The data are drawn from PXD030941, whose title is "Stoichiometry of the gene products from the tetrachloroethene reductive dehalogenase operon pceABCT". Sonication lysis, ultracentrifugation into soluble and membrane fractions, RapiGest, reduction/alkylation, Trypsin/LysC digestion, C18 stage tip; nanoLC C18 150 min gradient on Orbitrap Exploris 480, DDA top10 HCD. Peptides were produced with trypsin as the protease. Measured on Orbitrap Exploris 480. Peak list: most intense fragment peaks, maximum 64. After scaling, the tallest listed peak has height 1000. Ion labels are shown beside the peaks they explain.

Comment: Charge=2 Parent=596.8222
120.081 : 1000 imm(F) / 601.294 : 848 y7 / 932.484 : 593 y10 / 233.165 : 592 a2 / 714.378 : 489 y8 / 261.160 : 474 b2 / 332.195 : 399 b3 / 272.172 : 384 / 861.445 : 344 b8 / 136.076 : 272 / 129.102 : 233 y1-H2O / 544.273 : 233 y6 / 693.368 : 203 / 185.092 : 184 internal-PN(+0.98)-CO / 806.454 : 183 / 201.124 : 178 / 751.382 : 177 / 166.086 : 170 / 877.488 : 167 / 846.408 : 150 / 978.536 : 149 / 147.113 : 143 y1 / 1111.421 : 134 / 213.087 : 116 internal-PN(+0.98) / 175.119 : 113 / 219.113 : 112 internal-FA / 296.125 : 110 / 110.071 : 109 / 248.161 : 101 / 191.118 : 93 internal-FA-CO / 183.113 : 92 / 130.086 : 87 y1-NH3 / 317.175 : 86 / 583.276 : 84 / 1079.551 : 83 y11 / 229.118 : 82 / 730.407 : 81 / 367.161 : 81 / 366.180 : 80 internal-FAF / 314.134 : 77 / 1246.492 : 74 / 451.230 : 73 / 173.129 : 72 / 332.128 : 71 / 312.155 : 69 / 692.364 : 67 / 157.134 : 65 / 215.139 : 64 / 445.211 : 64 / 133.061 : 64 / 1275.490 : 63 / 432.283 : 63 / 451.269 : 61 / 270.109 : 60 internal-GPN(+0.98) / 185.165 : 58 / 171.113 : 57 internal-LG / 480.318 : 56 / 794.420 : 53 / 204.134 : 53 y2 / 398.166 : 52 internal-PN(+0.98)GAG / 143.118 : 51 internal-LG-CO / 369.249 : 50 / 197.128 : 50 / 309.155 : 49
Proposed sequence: LFAFLGPN(+0.98)GAGK
Confidence in the match: fairly high, 85%
Other contenders: none
PTMs: deamidation on N8 | Formula: C57H85N13O15 | Monoisotopic mass: 1191.6288 Da | Mass error: +0.9 ppm | Matched intensity: 59% | Cleavages seen: 9 of 11 | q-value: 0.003